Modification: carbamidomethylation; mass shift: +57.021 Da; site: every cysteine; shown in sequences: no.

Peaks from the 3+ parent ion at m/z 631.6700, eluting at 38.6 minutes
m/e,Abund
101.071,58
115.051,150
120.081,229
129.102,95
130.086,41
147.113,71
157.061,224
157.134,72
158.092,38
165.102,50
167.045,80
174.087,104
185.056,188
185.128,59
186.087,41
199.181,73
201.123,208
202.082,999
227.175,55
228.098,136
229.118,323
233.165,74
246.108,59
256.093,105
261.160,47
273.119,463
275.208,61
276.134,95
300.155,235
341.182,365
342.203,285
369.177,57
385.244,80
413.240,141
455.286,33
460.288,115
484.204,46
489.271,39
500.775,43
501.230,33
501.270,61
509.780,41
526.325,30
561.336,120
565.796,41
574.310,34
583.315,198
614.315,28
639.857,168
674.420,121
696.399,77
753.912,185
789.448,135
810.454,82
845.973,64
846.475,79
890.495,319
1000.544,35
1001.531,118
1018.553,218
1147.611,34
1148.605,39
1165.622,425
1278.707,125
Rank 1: SNALDIIFQTDLTGQKK selected as M+1, 90%
Modified residues: none; Chemical formula: C83H138N22O28; Calculated mass: 1891.0051 Da; Protein match: Complement C1s subcomponent (C1S, P09871); Species: Homo sapiens; Precursor neutral mass: 1891.988 Da (M+1 peak)
Peaks accounted for: imm. Q at 101.071; imm. F at 120.081; y1-H2O at 129.102; y1-NH3 at 130.086; y1 at 147.113; int(AL-CO) at 157.134; int(NA-CO) at 158.092; a2 at 174.087; b2-NH3 at 185.056; int(AL) at 185.128; int(NA) at 186.087; int(II-CO) at 199.181; int(LD-CO) at 201.123; b2 at 202.082; int(II) at 227.175; int(LD) at 229.118; int(IF-CO) at 233.165; b3-NH3 at 256.093; int(IF) at 261.160; b3 at 273.119; y2 at 275.208; int(FQ) at 276.134; int(ALD) at 300.155; int(LDI) at 342.203; b4-NH3 at 369.177; int(ALDI) at 413.240; int(LDII) at 455.286; y4 at 460.288; b5-NH3 at 484.204; int(DIIF) at 489.271; y9-H2O++ at 500.775; b5 at 501.230; y9-NH3++ at 501.270; y9++ at 509.780; y5 at 561.336; y10-H2O++ at 574.310; y10++ at 583.315; b6 at 614.315; y11++ at 639.857; y6 at 674.420; y12++ at 696.399; y13++ at 753.912; y7 at 789.448; y14++ at 810.454; y15++ at 845.973; y15++ isotope at 846.475; y8 at 890.495; y9-H2O at 1000.544; y9-NH3 at 1001.531; y9 at 1018.553; y10-H2O at 1147.611; y10-NH3 at 1148.605; y10 at 1165.622; y11 at 1278.707

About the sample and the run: The sample comes from Homo sapiens. Sample details: material: blood plasma; clinical group: obesity; extract: undepleted plasma digest. The peptides result from digestion with trypsin. The fragments were produced by HCD.